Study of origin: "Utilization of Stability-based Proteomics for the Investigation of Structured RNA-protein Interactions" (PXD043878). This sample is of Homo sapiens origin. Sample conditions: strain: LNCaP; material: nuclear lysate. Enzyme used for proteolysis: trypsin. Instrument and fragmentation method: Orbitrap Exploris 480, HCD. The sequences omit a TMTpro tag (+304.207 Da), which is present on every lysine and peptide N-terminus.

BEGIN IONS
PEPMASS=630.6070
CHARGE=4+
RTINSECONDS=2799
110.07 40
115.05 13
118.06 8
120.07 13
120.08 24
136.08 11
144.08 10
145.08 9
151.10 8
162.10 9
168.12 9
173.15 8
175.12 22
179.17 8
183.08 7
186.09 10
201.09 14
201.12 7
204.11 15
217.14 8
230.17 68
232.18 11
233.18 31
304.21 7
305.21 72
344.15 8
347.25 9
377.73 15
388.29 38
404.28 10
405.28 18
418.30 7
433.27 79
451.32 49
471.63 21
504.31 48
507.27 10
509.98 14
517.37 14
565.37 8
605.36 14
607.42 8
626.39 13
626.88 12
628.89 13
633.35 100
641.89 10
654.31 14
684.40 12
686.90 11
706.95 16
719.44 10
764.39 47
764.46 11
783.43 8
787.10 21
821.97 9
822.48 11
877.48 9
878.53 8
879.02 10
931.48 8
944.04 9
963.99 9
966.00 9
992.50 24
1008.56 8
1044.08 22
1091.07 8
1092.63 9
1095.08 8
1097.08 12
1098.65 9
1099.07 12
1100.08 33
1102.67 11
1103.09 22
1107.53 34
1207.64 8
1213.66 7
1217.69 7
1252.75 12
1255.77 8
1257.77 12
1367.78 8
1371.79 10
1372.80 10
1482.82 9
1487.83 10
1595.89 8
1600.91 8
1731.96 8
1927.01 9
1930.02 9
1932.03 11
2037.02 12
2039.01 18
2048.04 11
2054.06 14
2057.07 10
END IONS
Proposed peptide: QAEMLDDLMEKRK, 99%
Modifications: only the fixed ones
Molecular formula: C90[13C]21H190N22[15N]6O32S2
Calculated monoisotopic mass: 2518.4069 Da
Error: -3.2 ppm
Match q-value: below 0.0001
Precursor neutral mass: 2518.399 Da
Order taken from the database: L8-E10
Annotated peaks: 304.21: y2++, 305.21: intact tag, 344.15: int. LDD, 347.25: y3+++, 405.28: a1, 433.27: b1, 451.32: y1, 471.63: y6+++, 504.31: b2, 509.98: y7+++, 605.36: a3, 607.42: y2, 633.35: b3, 641.89: y5-NH3++, 706.95: y6++, 764.39: b4, 764.46: y7++, 821.97: y8++, 822.48: y8++ M+1, 877.48: b5, 944.04: y10++, 992.50: b6, 1008.56: y11++, 1044.08: y12++, 1107.53: b7